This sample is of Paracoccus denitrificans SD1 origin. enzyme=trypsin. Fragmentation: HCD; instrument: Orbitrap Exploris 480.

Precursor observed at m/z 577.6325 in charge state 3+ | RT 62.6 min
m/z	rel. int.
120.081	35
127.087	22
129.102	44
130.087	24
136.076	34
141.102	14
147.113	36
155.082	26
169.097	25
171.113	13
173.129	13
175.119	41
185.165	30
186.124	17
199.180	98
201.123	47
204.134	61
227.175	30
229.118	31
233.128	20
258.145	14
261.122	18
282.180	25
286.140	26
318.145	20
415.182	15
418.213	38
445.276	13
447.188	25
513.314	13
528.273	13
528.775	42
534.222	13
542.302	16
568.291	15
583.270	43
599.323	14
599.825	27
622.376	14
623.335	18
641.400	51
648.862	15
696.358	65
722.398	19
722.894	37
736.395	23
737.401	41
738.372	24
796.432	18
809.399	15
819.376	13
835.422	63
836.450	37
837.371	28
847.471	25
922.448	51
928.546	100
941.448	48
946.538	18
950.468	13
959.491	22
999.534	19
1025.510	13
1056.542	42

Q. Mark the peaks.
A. y1 +K (147.113); y5 (623.335); y6 +D (738.372); y7 +P (835.422); y7^2 (418.213); y8 +S (922.448); b2 +VE (229.118); b4 +AD (415.182); b6 +PA (583.270); b7 +L (696.358); y1-18 (129.102); y1-17 (130.087); y2-18 (258.145); a2 (201.123); internal PAL (282.180); internal PDYA (447.188); Y immonium (136.076)

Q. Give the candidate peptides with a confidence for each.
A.
1) VEADPALISPDYAIEK	0.99